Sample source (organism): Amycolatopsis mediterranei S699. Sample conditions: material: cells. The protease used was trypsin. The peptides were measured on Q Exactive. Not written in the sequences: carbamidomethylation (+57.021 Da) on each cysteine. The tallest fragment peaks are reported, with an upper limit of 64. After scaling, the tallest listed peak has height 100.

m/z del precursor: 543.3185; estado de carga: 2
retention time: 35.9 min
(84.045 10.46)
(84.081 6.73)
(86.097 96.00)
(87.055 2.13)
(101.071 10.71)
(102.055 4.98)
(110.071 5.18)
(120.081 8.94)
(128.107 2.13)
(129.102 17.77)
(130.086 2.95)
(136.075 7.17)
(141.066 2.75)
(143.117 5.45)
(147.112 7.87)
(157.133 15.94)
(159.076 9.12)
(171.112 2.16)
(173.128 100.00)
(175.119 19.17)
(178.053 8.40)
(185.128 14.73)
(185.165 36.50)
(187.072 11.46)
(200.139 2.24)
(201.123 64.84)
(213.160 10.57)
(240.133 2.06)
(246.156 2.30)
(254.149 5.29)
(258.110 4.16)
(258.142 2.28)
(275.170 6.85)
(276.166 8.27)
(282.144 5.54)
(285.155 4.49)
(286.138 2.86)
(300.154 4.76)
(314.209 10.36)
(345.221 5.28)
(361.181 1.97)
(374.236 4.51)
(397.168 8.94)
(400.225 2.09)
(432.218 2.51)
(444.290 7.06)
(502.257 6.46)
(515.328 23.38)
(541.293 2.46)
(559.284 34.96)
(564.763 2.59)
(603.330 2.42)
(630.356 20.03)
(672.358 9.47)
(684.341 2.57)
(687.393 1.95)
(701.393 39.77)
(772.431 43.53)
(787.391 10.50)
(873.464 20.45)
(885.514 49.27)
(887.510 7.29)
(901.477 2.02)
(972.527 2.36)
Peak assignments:
  175.119 y1
  246.156 y2
  345.221 y3
  444.290 y4
  515.328 y5
  630.356 y6
  701.393 y7
  772.431 y8
  885.514 y9
  201.123 b2
  314.209 b3
  173.128 a2
  143.117 internal AV-28
  157.133 internal LA-28
  159.076 internal AD-28
  171.112 internal AV
  185.128 internal LA
  185.165 internal VL-28
  187.072 internal AD
  213.160 internal VL
  258.110 internal AAD
  286.138 internal DAV
  86.097 imm L/I
Peptide call: TVLAADAVVAR (99%)
Chemical formula: C47H84N14O15 | Explained intensity: 69% | Bond coverage: 9 of 10 | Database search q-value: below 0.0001 | Protein match: Glycosyl transferase (RAM_38040, A0A9R0P4J2) | Precursor neutral mass: 1084.622 Da